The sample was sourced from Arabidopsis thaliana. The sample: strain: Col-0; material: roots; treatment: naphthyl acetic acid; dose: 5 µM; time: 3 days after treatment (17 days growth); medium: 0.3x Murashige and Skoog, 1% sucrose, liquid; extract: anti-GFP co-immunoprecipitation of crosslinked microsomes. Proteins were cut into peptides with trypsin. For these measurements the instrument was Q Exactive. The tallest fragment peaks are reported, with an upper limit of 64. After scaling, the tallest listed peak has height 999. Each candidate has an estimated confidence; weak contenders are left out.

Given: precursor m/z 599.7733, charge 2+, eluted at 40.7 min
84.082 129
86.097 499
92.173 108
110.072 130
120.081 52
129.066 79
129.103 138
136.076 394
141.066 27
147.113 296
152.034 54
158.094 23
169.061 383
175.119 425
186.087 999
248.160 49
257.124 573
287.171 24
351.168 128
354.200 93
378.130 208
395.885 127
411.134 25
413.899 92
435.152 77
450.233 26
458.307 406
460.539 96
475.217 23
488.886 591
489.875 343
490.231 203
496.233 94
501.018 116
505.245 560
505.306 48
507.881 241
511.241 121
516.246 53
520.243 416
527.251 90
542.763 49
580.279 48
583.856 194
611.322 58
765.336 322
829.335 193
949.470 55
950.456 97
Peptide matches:
1. GQALADEYGM[Oxidation]K 0.95
Precursor error: -1.3 ppm; Intensity explained: 43%; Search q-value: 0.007; Precursor neutral mass: 1197.532 Da
What each peak is: 147.113 is y1; 351.168 is y3; 829.335 is y7; 186.087 is b2; 257.124 is b3; 129.103 is y1-H2O; 287.171 is y3-CH4SO; 450.233 is y4-CH4SO; 765.336 is y7-CH4SO; 169.061 is b2-NH3; 158.094 is a2; 84.082 is imm(K-NH3); 86.097 is imm(L/I); 136.076 is imm(Y)